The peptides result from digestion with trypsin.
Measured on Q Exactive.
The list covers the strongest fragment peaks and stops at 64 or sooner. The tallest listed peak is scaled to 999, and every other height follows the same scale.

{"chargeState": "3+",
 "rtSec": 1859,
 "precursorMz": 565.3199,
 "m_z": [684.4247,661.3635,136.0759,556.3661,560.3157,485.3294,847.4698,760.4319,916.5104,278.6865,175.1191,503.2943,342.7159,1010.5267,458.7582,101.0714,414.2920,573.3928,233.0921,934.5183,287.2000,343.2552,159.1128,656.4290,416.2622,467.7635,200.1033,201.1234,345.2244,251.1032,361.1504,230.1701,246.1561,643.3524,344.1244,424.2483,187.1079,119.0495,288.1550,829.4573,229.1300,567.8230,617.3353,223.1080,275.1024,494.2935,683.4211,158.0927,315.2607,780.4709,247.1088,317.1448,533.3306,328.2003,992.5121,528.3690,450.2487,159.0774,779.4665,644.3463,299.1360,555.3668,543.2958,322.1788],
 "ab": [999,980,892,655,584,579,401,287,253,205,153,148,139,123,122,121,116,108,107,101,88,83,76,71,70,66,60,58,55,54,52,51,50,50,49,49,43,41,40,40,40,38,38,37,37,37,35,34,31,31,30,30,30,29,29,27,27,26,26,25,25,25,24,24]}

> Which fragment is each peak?
684.4247 [b5]; 661.3635 [y7]; 136.0759 [Y immonium]; 556.3661 [b4]; 560.3157 [y6]; 485.3294 [b3]; 847.4698 [y9]; 760.4319 [y8]; 916.5104 [b7-H2O]; 175.1191 [y1]; 503.2943 [y5]; 1010.5267 [y10]; 101.0714 [Q immonium]; 414.2920 [b2]; 233.0921 [internal YS-H2O]; 934.5183 [b7]; 343.2552 [b1]; 159.1128 [internal SV-CO]; 656.4290 [a5]; 416.2622 [y4]; 200.1033 [internal AQ]; 201.1234 [internal VT]; 345.2244 [y3]; 251.1032 [internal YS]; 230.1701 [intact tag]; 246.1561 [y2]; 643.3524 [y7-H2O]; 187.1079 [internal SV]; 288.1550 [internal SVT]; 829.4573 [y9-H2O]; 229.1300 [y2-NH3]; 223.1080 [internal YS-CO]; 158.0927 [y1-NH3]; 315.2607 [a1]; 317.1448 [internal TGSA]; 328.2003 [y3-NH3]; 992.5121 [y10-H2O]; 528.3690 [a4]; 159.0774 [internal TG]; 322.1788 [y7-H2O++]

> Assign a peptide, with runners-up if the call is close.
- (+229.16)-IAAAQYSVTGSAVAR	99%